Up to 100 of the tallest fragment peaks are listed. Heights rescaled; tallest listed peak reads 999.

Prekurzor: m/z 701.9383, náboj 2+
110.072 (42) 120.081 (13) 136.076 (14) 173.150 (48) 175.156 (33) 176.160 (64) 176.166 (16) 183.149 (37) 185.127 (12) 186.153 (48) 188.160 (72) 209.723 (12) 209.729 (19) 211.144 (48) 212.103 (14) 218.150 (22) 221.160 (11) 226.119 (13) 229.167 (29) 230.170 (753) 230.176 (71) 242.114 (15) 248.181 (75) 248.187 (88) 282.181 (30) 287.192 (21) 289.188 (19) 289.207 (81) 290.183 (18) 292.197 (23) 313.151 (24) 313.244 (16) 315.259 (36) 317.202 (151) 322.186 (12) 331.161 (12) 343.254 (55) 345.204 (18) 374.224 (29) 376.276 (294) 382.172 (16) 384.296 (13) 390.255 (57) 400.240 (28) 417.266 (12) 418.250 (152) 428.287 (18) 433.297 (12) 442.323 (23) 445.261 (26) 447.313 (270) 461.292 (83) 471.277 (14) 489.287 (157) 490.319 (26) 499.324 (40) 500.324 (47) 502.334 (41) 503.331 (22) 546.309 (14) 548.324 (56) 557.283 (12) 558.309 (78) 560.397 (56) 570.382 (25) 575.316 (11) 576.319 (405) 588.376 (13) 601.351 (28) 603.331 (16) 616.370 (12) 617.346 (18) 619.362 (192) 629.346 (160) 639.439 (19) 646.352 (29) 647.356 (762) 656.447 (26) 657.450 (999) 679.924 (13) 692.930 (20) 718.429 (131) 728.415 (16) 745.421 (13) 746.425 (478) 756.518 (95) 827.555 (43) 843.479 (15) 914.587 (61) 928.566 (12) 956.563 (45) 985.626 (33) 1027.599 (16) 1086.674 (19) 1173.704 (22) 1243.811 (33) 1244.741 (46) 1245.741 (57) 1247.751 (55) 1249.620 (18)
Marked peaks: y1 (376.276); y2 (447.313); y3 (560.397); y4 (657.450); y5 (756.518); y6 (827.555); y7 (914.587); y8 (985.626); y9 (1086.674); b1 (317.202); b2 (418.250); b3 (489.287); b4 (576.319); b5 (647.356); b6 (746.425); b7 (843.479); b8 (956.563); b9 (1027.599); y4-H2O (639.439); b2-H2O (400.240); b3-H2O (471.277); b4-H2O (558.309); b5-H2O (629.346); b6-H2O (728.415); a1 (289.207); a2 (390.255); a3 (461.292); a4 (548.324); a5 (619.362); a6 (718.429); a8 (928.566); p-H2O²⁺ (692.930); internal PL-CO (183.149); internal LA (185.127); internal PL (211.144); internal PLA (282.181); internal TASA (331.161); intact tag (230.170)
Putative IDs:
  [TMT6plex]-STASAVPLAK[TMT6plex] | 0.99
Theoretical neutral mass: 1401.8597 Da
Matched intensity: 77%
Backbone bonds with an ion: 9 of 9
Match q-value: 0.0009
Protein: Hydroxymethylglutaryl-CoA synthase, mitochondrial (HMGCS2, P54868)
Species: Homo sapiens
Neutral mass: 1401.862 Da
Residues the ladder does not order: none

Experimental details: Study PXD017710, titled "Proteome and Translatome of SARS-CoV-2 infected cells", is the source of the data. Organism: Homo sapiens. Human cells were infected with SARS-CoV-2 and their proteome and translatome were profiled at 2, 6, 10 and 24 hours after infection. Samples were multiplexed with TMT labelling, with a bridge channel of control sample, and the pooled multiplex was fractionated by high-pH reversed-phase chromatography. Sample details: run type: fraction series; material: cells; fraction: 6. Digestion was done with trypsin. How were the spectra acquired? On Q Exactive HF, using HCD.